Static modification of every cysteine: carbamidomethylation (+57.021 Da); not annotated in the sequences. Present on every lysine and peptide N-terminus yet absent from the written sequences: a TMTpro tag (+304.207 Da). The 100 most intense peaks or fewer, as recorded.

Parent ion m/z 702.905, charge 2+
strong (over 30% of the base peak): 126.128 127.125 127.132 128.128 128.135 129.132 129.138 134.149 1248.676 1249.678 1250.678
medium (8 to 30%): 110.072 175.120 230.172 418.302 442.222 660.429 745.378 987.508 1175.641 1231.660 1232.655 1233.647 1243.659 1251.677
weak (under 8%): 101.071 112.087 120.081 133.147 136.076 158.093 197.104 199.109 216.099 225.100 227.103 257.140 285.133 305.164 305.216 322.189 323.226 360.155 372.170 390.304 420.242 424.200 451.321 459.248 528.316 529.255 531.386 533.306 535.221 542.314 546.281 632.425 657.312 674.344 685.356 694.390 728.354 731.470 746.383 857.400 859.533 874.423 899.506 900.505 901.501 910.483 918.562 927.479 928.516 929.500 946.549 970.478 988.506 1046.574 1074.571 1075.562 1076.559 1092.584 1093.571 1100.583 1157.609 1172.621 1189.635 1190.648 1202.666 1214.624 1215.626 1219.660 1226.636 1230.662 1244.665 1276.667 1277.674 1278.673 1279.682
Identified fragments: 175.120 [y1 +R]; 322.189 [y2 +F]; 459.248 [y3 +H]; 546.281 [y4 +S]; 674.344 [y5 +Q]; 745.378 [y6 +A]; 874.423 [y7 +E]; 987.508 [y8 +L]; 418.302 [b1 +L]; 531.386 [b2 +L]; 660.429 [b3 +E]; 731.470 [b4 +A]; 859.533 [b5 +Q]; 946.549 [b6 +S]; 542.314 [b7++ +H]; 158.093 [y1-NH3]; 305.164 [y2-NH3]; 442.222 [y3-NH3]; 529.255 [y4-NH3]; 657.312 [y5-NH3]; 728.354 [y6-NH3]; 857.400 [y7-NH3]; 970.478 [y8-NH3]; 533.306 [b7-H2O++]; 390.304 [a1]; 918.562 [a6]; 694.390 [precursor-NH3++]; 372.170 [internal SHF]; 424.200 [internal AQSH]; 101.071 [imm. Q]; 110.072 [imm. H]; 112.087 [imm. R-NH3]; 120.081 [imm. F]; 305.216 [whole tag]; 126.128 [reporter]; 127.125 [reporter]; 127.132 [reporter]; 128.128 [reporter]; 128.135 [reporter]; 129.132 [reporter]; 129.138 [reporter]; 133.147 [reporter]; 134.149 [reporter]; 746.383 [y6 isotope]; 988.506 [y8 isotope]
ID: LLEAQSHFR
Confidence: secure
Alternatives: none
Formula: C57[13C]7H102N16[15N]2O17
Monoisotopic mass: 1403.7846 Da
Matched intensity: 68%
Cleavages seen: 8 of 8
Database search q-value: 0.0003
Protein match: Spectrin alpha chain, non-erythrocytic 1 (Sptan1, P16546)
Position in protein: 2079-2087
Species: Mus musculus

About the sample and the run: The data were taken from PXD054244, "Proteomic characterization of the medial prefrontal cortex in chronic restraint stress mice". The sample comes from Mus musculus. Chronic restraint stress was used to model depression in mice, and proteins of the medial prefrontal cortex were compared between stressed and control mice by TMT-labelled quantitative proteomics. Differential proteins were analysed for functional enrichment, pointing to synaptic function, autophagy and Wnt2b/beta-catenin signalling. Peptides were generated by digestion with trypsin. MS instrument: Orbitrap Fusion Lumos.